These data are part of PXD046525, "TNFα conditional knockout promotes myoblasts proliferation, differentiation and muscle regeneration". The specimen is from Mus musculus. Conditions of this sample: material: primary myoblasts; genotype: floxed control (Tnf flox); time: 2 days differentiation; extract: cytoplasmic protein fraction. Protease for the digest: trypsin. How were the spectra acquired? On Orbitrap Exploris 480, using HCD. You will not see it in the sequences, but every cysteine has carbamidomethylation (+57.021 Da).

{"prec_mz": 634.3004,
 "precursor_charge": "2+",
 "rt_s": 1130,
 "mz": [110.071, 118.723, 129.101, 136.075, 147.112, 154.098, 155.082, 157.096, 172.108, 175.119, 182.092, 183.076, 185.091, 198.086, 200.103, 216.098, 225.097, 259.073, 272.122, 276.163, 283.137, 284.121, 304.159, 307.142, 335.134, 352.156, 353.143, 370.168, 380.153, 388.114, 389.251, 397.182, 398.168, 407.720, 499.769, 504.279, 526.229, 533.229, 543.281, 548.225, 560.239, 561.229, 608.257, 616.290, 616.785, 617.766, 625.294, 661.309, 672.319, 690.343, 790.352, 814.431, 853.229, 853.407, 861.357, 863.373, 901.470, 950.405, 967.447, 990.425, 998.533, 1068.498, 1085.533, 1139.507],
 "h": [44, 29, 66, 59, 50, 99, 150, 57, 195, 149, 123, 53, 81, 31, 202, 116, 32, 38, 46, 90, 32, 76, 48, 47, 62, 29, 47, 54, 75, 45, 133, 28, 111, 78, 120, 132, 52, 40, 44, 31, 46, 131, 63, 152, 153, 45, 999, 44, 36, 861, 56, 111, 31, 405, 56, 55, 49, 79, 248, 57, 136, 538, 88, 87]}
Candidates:
- QATNYGEDLTR	99%
Chemical formula: C52H82N16O21
Theoretical neutral mass: 1266.5840 Da
Precursor mass error: +1.7 ppm
Backbone bonds with an ion: 7 of 10
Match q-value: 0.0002
Fragment matches: {"y1": 175.119, "y3": 389.251, "y4": 504.279, "y6": 690.343, "y7": 853.407, "y8": 967.447, "y9": 1068.498, "b2": 200.103, "y5-NH3": 616.290, "b2-H2O": 182.092, "b2-NH3": 183.076, "b3-H2O": 283.137, "b3-NH3": 284.121, "b4-H2O": 397.182, "b4-NH3": 398.168, "b5-NH3": 561.229, "a2": 172.108, "precursor-H2O^2": 625.294, "internal TN-H2O": 198.086, "internal TN": 216.098, "internal NYG": 335.134, "imm(Y)": 136.075}